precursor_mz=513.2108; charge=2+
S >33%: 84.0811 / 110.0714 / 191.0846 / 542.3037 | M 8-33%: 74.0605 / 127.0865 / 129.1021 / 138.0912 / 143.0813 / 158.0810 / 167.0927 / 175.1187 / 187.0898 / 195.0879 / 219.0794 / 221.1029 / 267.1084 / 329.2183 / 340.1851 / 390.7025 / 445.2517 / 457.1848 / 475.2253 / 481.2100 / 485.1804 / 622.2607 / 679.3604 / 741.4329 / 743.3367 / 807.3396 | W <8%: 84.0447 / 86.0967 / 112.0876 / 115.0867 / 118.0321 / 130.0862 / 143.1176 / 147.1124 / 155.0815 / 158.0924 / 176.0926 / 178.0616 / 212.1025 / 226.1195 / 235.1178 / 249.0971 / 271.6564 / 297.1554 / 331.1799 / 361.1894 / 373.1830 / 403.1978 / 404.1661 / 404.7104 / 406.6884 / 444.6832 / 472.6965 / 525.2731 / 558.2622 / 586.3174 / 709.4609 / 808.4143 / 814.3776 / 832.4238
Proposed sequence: M[Oxidation]AGQM[Oxidation]GNER [0.99]
Order not shown by the fragments: M1-A2, G3-Q4, G6-E8
Peak assignments: [(84.0447, "imm. E-H2O"), (112.0876, "imm. R-NH3"), (155.0815, "b2-CH4SO"), (158.0924, "y1-NH3"), (175.1187, "y1"), (191.0846, "a2"), (212.1025, "b3-CH4SO"), (219.0794, "b2"), (475.2253, "y4"), (481.2100, "parent-CH4SO++"), (558.2622, "y5-CH4SO"), (622.2607, "y5"), (743.3367, "y7-CH4SO"), (807.3396, "y7"), (814.3776, "y8-CH4SO")]

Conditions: Conditions of this sample: method: data-dependent acquisition. The peptides come from proteins digested with trypsin. Fragmentation type: HCD.